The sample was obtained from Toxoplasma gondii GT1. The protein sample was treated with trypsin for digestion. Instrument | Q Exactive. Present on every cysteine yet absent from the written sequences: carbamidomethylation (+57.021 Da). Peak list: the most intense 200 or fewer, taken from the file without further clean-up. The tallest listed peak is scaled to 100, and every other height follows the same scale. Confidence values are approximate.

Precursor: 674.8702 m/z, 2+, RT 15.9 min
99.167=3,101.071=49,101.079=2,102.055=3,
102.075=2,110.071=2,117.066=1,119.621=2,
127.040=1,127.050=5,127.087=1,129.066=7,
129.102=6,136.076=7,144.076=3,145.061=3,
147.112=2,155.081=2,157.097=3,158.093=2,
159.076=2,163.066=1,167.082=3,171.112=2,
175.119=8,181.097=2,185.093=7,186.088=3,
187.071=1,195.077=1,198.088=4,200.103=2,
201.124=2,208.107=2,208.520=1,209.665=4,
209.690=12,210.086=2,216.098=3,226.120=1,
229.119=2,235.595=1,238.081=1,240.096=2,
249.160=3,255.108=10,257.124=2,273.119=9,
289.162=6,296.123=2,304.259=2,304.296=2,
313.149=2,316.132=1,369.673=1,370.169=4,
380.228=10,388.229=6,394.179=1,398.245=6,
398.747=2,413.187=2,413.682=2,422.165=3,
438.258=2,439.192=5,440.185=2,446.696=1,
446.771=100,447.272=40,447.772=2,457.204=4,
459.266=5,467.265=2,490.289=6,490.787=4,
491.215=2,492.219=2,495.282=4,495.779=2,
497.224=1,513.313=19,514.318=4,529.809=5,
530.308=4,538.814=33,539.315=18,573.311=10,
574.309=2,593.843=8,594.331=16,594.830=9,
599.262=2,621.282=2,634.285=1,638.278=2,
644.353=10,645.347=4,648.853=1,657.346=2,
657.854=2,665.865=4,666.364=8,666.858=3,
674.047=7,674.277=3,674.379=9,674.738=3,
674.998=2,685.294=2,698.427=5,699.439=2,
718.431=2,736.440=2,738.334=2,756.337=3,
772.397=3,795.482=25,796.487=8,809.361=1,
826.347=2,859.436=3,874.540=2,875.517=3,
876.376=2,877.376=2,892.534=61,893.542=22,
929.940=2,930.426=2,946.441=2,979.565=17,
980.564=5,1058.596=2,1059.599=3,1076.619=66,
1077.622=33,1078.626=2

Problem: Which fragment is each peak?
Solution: 101.071: immonium Q, 102.075: immonium Q isotope, 117.066: a(2), 127.050: b(2)-H2O, 127.087: internal PG-CO, 145.061: b(2), 155.081: internal PG, 157.097: internal PS-CO, 158.093: y(1)-NH3, 167.082: internal PS-H2O, 175.119: y(1), 185.093: internal PS, 198.088: internal SQ-H2O, 216.098: internal SQ, 226.120: internal QP, 255.108: b(3)-H2O, 273.119: b(3), 313.149: internal SQP, 370.169: b(4), 380.228: internal PPGK, 398.245: y(7)^2, 398.747: y(7)^2 isotope, 438.258: y(8)-NH3^2, 439.192: b(5)-H2O, 446.771: y(8)^2, 447.272: y(8)^2 isotope, 447.772: y(8)^2 2nd isotope, 457.204: b(5), 490.289: y(9)^2, 490.787: y(9)^2 isotope, 513.313: y(4), 514.318: y(4) isotope, 529.809: y(10)-H2O^2, 530.308: y(10)-H2O^2 isotope, 538.814: y(10)^2, 539.315: y(10)^2 isotope, 593.843: y(11)-H2O^2, 594.331: y(11)-NH3^2, 594.830: y(11)-NH3^2 isotope, 634.285: b(7)-NH3, 665.865: p-H2O^2, 698.427: y(6), 795.482: y(7), 796.487: y(7) isotope, 892.534: y(8), 893.542: y(8) isotope, 979.565: y(9), 980.564: y(9) isotope, 1059.599: y(10)-NH3, 1076.619: y(10), 1077.622: y(10) isotope, 1078.626: y(10) 2nd isotope

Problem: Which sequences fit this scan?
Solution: GSQPSPPGKPLQR (99%)

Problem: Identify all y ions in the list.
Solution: y1, y4, y6, y7, y8, y9 and y10.

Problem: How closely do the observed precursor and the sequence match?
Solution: Calculated m/z 674.8702 implies an error of 0.0 ppm.

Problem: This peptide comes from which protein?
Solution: Uncharacterized protein (TGGT1_261740, S7UYC6), residues 95 to 107.